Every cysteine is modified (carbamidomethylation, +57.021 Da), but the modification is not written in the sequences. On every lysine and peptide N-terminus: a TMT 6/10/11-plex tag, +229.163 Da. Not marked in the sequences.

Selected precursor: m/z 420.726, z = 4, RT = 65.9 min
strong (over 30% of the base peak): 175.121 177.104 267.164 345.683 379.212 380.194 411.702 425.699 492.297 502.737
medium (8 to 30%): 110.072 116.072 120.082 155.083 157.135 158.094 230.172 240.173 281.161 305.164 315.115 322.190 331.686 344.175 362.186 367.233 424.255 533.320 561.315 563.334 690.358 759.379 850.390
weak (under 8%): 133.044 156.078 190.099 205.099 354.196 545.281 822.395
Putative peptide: HGHECPGLAIGFR
Match confidence: 0.99
PTMs: only the fixed ones
Monoisotopic mass: 1678.8565 Da
Share of listed intensity explained: 76%
Bond coverage: 11 of 12
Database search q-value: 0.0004
Organism: Desulfitobacterium hafniense
Peptide ends: one end was not made by the enzyme
Residues the ladder does not order: P6-G7
Assignments:
Imm-H 110.072
Imm-F 120.082
Imm-C(cam) 133.044
internal PG 155.083
y1-NH3 158.094
y1 175.121
internal GF-CO 177.104
internal GF 205.099
cleaved tag 230.172
b3²⁺ 281.161
y2-NH3 305.164
internal CPG 315.115
y2 322.190
b4²⁺ 345.683
y3-NH3 362.186
b1 367.233
y3 379.212
b2 424.255
b5²⁺ 425.699
y4 492.297
b7²⁺ 502.737
a3 533.320
b3 561.315
y5 563.334
b4 690.358
a5 822.395
b5 850.390

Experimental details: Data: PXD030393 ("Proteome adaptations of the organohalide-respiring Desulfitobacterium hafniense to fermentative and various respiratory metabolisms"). The sample comes from Desulfitobacterium hafniense DCB-2. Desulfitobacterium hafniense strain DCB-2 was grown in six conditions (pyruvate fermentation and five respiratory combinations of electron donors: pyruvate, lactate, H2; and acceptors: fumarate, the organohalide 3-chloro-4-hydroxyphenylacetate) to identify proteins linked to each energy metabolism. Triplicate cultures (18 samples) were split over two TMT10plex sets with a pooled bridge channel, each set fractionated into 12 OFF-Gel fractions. Recorded for this sample: strain: DCB-2; material: cells; extract: OFF-Gel peptide fraction; fraction: 10. The protease here was trypsin. Measured on Orbitrap Fusion Lumos (HCD).